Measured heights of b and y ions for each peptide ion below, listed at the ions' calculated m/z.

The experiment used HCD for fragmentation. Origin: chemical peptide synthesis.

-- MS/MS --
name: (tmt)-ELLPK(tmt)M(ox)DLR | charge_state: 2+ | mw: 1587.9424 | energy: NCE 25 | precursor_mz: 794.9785
| m/z | intensidade | atribuição |
| --- | --- | --- |
| 175.119 | 6 | y1 |
| 288.203 | 100 | y2 |
| 359.213 | 9 | b1 |
| 403.230 | 2 | y3 |
| 472.297 | 7 | b2 |
| 502.792 | 3 | y6²⁺ |
| 559.334 | 1 | y7²⁺ |
| 585.381 | 22 | b3 |
| 615.876 | 5 | y8²⁺ |
| 651.381 | 2 | b7²⁺ |
| 707.923 | 1 | b8²⁺ |
| 1004.576 | 14 | y6 |
| 1117.660 | 4 | y7 |
| 1230.744 | 5 | y8 |
| 1301.754 | 50 | b7 |
| 1414.838 | 3 | b8 |

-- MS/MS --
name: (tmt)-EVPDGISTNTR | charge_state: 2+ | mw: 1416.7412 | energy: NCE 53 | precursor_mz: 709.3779
| m/z | intensidade | atribuição |
| --- | --- | --- |
| 175.119 | 28 | y1 |
| 276.167 | 8 | y2 |
| 359.213 | 100 | b1 |
| 390.210 | 4 | y3 |
| 458.281 | 34 | b2 |
| 491.257 | 3 | y4 |
| 578.289 | 3 | y5 |
| 670.361 | 15 | b4 |
| 727.382 | 15 | b5 |
| 748.395 | 13 | y7 |
| 863.422 | 1 | y8 |

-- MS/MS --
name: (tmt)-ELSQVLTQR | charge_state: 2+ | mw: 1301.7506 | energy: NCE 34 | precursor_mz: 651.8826
| m/z | intensidade | atribuição |
| --- | --- | --- |
| 175.119 | 99 | y1 |
| 303.178 | 16 | y2 |
| 359.213 | 100 | b1 |
| 404.225 | 19 | y3 |
| 472.297 | 41 | b2 |
| 517.309 | 17 | y4 |
| 559.329 | 21 | b3 |
| 616.378 | 15 | y5 |
| 687.387 | 79 | b4 |
| 744.436 | 12 | y6 |
| 786.456 | 84 | b5 |
| 831.468 | 35 | y7 |
| 899.540 | 49 | b6 |
| 944.552 | 42 | y8 |
| 1000.588 | 17 | b7 |
| 1128.646 | 11 | b8 |

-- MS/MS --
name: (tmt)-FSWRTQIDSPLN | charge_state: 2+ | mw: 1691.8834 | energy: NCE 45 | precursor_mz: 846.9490
| m/z | intensidade | atribuição |
| --- | --- | --- |
| 133.061 | 41 | y1 |
| 246.145 | 27 | y2 |
| 343.198 | 33 | y3 |
| 377.239 | 83 | b1 |
| 430.230 | 11 | y4 |
| 464.271 | 88 | b2 |
| 518.282 | 27 | b6²⁺ |
| 545.257 | 2 | y5 |
| 574.824 | 8 | b7²⁺ |
| 632.338 | 100 | b8²⁺ |
| 650.350 | 39 | b3 |
| 675.854 | 6 | b9²⁺ |
| 724.380 | 4 | b10²⁺ |
| 806.451 | 6 | b4 |
| 887.447 | 9 | y8 |
| 907.499 | 14 | b5 |
| 1035.557 | 13 | b6 |
| 1148.641 | 3 | b7 |
| 1229.627 | 2 | y10 |
| 1263.668 | 19 | b8 |

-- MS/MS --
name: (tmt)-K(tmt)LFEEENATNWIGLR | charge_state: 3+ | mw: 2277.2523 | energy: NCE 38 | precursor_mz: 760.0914
| m/z | intensidade | atribuição |
| --- | --- | --- |
| 175.119 | 63 | y1 |
| 288.203 | 9 | y2 |
| 294.218 | 46 | b1²⁺ |
| 345.224 | 34 | y3 |
| 350.760 | 43 | b2²⁺ |
| 424.294 | 54 | b3²⁺ |
| 458.309 | 26 | y4 |
| 488.815 | 74 | b4²⁺ |
| 553.337 | 74 | b5²⁺ |
| 587.428 | 17 | b1 |
| 617.858 | 74 | b6²⁺ |
| 644.388 | 26 | y5 |
| 674.879 | 100 | b7²⁺ |
| 700.512 | 9 | b2 |
| 710.398 | 51 | b8²⁺ |
| 758.431 | 34 | y6 |
| 760.922 | 34 | b9²⁺ |
| 817.943 | 49 | b10²⁺ |
| 847.581 | 9 | b3 |
| 859.478 | 43 | y7 |
| 910.983 | 11 | b11²⁺ |
| 930.516 | 29 | y8 |
| 976.623 | 9 | b4 |
| 1044.558 | 37 | y9 |
| 1052.578 | 17 | b14²⁺ |
| 1105.666 | 6 | b5 |
| 1173.601 | 20 | y10 |
| 1234.708 | 6 | b6 |
| 1302.644 | 17 | y11 |
| 1348.751 | 6 | b7 |
| 1431.686 | 11 | y12 |
| 1578.755 | 9 | y13 |
| 1691.839 | 6 | y14 |

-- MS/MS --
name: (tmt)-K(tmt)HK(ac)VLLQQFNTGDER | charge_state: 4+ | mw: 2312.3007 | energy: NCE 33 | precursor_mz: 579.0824
| m/z | intensidade | atribuição |
| --- | --- | --- |
| 175.119 | 10 | y1 |
| 289.132 | 1 | y5²⁺ |
| 298.869 | 7 | b3³⁺ |
| 304.162 | 55 | y2 |
| 331.892 | 22 | b4³⁺ |
| 362.747 | 4 | b2²⁺ |
| 369.587 | 25 | b5³⁺ |
| 407.281 | 6 | b6³⁺ |
| 419.188 | 3 | y3 |
| 447.800 | 27 | b3²⁺ |
| 449.967 | 12 | b7³⁺ |
| 476.210 | 19 | y4 |
| 492.654 | 7 | b8³⁺ |
| 497.334 | 66 | b4²⁺ |
| 541.676 | 3 | b9³⁺ |
| 553.876 | 100 | b5²⁺ |
| 577.258 | 27 | y5 |
| 587.428 | 2 | b1 |
| 610.418 | 62 | b6²⁺ |
| 674.447 | 42 | b7²⁺ |
| 691.301 | 43 | y6 |
| 724.487 | 5 | b2 |
| 738.477 | 19 | b8²⁺ |
| 812.011 | 1 | b9²⁺ |
| 838.369 | 20 | y7 |
| 966.428 | 7 | y8 |

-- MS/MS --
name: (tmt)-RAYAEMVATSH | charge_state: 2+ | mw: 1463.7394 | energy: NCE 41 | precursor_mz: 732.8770
| m/z | intensidade | atribuição |
| --- | --- | --- |
| 156.077 | 100 | y1 |
| 243.109 | 25 | y2 |
| 344.156 | 5 | y3 |
| 386.271 | 5 | b1 |
| 410.729 | 22 | b5²⁺ |
| 415.194 | 2 | y4 |
| 476.250 | 24 | b6²⁺ |
| 525.784 | 15 | b7²⁺ |
| 561.302 | 9 | b8²⁺ |
| 691.409 | 2 | b4 |
| 820.451 | 22 | b5 |
| 951.492 | 15 | b6 |
| 1050.560 | 6 | b7 |
| 1121.598 | 3 | b8 |

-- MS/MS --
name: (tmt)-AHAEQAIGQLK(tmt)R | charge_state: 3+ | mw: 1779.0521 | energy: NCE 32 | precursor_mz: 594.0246
| m/z | intensidade | atribuição |
| --- | --- | --- |
| 383.706 | 50 | b5²⁺ |
| 419.224 | 100 | b6²⁺ |
| 571.864 | 50 | y8²⁺ |
| 740.433 | 100 | y11²⁺ |
| 803.477 | 50 | b11²⁺ |

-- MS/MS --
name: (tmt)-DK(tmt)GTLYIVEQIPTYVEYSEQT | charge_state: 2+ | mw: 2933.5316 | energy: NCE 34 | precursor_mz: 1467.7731
| m/z | intensidade | atribuição |
| --- | --- | --- |
| 248.124 | 4 | y2 |
| 345.197 | 5 | b1 |
| 377.167 | 3 | y3 |
| 627.262 | 2 | y5 |
| 702.455 | 3 | b2 |
| 759.477 | 2 | b3 |
| 803.466 | 100 | b10²⁺ |
| 860.008 | 49 | b11²⁺ |
| 860.524 | 22 | b4 |
| 959.059 | 3 | b13²⁺ |
| 973.608 | 9 | b5 |
| 1040.590 | 3 | b14²⁺ |
| 1090.124 | 3 | b15²⁺ |
| 1136.672 | 17 | b6 |
| 1154.646 | 3 | b16²⁺ |
| 1216.537 | 11 | y10 |
| 1249.756 | 20 | b7 |
| 1348.824 | 16 | b8 |
| 1477.867 | 13 | b9 |
| 1605.925 | 26 | b10 |
| 1719.009 | 24 | b11 |

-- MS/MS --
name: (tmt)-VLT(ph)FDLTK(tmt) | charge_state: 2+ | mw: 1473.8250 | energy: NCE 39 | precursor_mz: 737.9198
| m/z | intensidade | atribuição |
| --- | --- | --- |
| 329.239 | 100 | b1 |
| 376.276 | 66 | y1 |
| 442.323 | 41 | b2 |
| 477.323 | 29 | y2 |
| 590.407 | 75 | y3 |
| 705.434 | 27 | y4 |
| 852.503 | 32 | y5 |
| 885.432 | 4 | b5 |

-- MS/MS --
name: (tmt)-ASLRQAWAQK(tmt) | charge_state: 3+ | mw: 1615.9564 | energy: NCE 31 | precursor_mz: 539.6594
| m/z | intensidade | atribuição |
| --- | --- | --- |
| 252.671 | 4 | y2²⁺ |
| 288.189 | 4 | y3²⁺ |
| 301.207 | 12 | b1 |
| 329.216 | 56 | b4²⁺ |
| 376.276 | 50 | y1 |
| 381.229 | 6 | y4²⁺ |
| 388.239 | 9 | b2 |
| 393.245 | 22 | b5²⁺ |
| 428.764 | 17 | b6²⁺ |
| 501.323 | 16 | b3 |
| 504.334 | 64 | y2 |
| 521.803 | 16 | b7²⁺ |
| 557.322 | 20 | b8²⁺ |
| 575.371 | 100 | y3 |
| 621.351 | 24 | b9²⁺ |
| 658.885 | 29 | y9²⁺ |
| 761.451 | 46 | y4 |
| 832.488 | 22 | y5 |
| 856.520 | 6 | b6 |
| 960.546 | 20 | y6 |
| 1042.599 | 5 | b7 |

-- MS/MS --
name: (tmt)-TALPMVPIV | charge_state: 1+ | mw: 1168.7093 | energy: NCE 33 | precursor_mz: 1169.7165
| m/z | intensidade | atribuição |
| --- | --- | --- |
| 328.223 | 15 | y3 |
| 331.218 | 9 | b1 |
| 402.255 | 49 | b2 |
| 427.292 | 3 | y4 |
| 515.339 | 100 | b3 |
| 612.392 | 9 | b4 |
| 655.385 | 3 | y6 |
| 743.432 | 71 | b5 |
| 842.501 | 60 | b6 |
| 939.553 | 1 | b7 |
| 1052.638 | 2 | b8 |

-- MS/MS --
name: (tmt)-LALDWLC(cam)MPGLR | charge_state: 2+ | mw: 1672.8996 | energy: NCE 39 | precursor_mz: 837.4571
| m/z | intensidade | atribuição |
| --- | --- | --- |
| 175.119 | 34 | y1 |
| 343.254 | 68 | b1 |
| 414.291 | 52 | b2 |
| 442.277 | 33 | y4 |
| 527.375 | 22 | b3 |
| 573.318 | 12 | y5 |
| 642.402 | 100 | b4 |
| 733.348 | 16 | y6 |
| 828.482 | 40 | b5 |
| 846.432 | 11 | y7 |
| 941.566 | 24 | b6 |
| 1032.512 | 86 | y8 |
| 1101.596 | 21 | b7 |
| 1147.539 | 20 | y9 |
| 1232.637 | 9 | b8 |
| 1260.623 | 15 | y10 |
| 1331.660 | 29 | y11 |
| 1499.795 | 4 | b11 |